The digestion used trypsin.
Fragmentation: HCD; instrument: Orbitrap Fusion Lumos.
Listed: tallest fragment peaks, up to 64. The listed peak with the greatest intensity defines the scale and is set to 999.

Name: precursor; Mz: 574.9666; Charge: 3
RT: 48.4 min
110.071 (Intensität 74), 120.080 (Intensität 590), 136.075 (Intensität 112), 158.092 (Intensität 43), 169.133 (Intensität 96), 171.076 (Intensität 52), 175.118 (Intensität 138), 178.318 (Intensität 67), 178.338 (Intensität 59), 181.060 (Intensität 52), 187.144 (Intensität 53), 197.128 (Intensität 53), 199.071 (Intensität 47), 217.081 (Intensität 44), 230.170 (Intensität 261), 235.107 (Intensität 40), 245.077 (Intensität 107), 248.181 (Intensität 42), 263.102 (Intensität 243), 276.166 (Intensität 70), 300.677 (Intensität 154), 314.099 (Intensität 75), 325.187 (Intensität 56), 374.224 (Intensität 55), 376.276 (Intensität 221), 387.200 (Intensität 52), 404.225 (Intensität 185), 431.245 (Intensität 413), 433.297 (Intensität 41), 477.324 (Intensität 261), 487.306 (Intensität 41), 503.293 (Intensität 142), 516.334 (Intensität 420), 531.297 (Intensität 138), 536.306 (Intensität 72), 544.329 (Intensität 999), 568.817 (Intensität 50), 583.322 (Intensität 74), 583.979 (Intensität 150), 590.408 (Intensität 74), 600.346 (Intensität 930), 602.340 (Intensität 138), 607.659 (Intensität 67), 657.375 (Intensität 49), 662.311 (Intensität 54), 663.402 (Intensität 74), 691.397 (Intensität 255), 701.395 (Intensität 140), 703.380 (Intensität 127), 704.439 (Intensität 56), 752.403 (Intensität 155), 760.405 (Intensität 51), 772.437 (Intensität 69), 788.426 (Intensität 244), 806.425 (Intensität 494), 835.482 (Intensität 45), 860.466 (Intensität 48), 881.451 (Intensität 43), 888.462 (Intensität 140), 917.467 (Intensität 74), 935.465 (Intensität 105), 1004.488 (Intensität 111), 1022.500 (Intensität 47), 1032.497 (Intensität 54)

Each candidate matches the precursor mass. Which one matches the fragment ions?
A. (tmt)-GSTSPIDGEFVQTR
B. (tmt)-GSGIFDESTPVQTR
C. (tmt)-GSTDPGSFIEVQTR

Best fit: B
How many b and y ions does each candidate match? 6 for A, 17 for B and 5 for C.

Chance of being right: 0.99
Fragment matches: 175.118: y1, 276.166: y2, 404.225: y3, 503.293: y4, 600.346: y5, 300.677: y5(2+), 701.395: y6, 788.426: y7, 917.467: y8, 1032.497: y9, 374.224: b2, 431.245: b3, 544.329: b4, 691.397: b5, 806.425: b6, 935.465: b7, 1022.500: b8, 158.092: y1-NH3, 387.200: y3-NH3, 583.322: y5-NH3, 1004.488: b8-H2O, 516.334: a4, 663.402: a5, 169.133: internal PV-CO, 197.128: internal PV, 199.071: internal ES-H2O, 217.081: internal ES, 235.107: internal FD-CO, 245.077: internal DE, 263.102: internal FD, 325.187: internal PVQ, 120.080: imm F, 230.170: intact tag
Probably mixed in: (tmt)-VSDATGQMNLTK(tmt)/3 at m/z 574.99, with 376.276: y1, 477.324: y2, 531.297: b3, 590.408: y3, 703.380: b5, 760.405: b6, 888.462: b7